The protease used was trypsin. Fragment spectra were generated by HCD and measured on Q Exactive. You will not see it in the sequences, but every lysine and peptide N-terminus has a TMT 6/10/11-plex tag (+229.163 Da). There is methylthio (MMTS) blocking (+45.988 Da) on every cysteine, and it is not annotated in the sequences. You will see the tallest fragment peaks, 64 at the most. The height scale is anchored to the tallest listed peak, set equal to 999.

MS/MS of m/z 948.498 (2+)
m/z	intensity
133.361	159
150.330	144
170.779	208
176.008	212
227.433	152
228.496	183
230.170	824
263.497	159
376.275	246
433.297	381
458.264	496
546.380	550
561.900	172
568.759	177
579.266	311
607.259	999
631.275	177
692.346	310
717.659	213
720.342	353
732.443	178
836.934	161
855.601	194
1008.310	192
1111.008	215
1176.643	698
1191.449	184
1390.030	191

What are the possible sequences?
PMCIPPSYADLGK (0.99)

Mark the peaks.
y1 (376.275), y2 (433.297), y3 (546.380), y5 (732.443), y9 (1176.643), b2 (458.264), b3 (607.259), b4 (720.342), a3 (579.266), a4 (692.346), internal PPSYAD (631.275), whole tag (230.170)

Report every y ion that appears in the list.
y1, y2, y3, y5 and y9.

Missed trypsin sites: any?
Count: 0.

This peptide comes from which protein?
Non-selective voltage-gated ion channel VDAC2 (VDAC2, P68003), residues 11 to 23.